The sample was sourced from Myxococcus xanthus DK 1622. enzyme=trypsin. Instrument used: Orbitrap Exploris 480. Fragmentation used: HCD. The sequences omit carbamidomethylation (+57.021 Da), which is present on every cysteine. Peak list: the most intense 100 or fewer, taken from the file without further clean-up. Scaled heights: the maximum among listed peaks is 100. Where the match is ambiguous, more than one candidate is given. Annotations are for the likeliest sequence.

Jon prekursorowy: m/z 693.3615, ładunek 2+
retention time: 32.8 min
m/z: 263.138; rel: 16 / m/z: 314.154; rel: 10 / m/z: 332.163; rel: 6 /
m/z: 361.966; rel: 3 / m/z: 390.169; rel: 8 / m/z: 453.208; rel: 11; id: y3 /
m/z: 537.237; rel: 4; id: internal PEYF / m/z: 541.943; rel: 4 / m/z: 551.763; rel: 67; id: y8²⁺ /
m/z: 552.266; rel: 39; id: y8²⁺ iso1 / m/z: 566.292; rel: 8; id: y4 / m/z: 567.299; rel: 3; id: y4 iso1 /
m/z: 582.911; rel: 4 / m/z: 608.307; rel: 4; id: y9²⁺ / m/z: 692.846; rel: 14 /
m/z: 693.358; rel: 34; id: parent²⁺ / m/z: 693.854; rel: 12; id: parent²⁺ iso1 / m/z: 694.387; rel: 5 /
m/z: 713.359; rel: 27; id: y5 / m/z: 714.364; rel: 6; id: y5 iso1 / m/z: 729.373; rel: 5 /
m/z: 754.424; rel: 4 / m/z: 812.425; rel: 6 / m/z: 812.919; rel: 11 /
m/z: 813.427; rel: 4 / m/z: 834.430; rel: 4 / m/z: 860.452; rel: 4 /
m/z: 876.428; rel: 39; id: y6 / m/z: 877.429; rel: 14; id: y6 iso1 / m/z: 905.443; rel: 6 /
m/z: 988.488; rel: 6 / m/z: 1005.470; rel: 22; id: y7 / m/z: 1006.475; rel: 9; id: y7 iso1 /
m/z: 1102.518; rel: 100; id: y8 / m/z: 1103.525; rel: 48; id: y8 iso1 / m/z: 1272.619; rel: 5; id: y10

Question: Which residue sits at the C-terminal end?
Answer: R, arginine.

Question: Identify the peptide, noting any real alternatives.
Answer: LGIPEYFIYDR
Certainty: 0.99
Alternative assignments: none

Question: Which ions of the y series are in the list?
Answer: y3, y4, y5, y6, y7, y8, y9 and y10.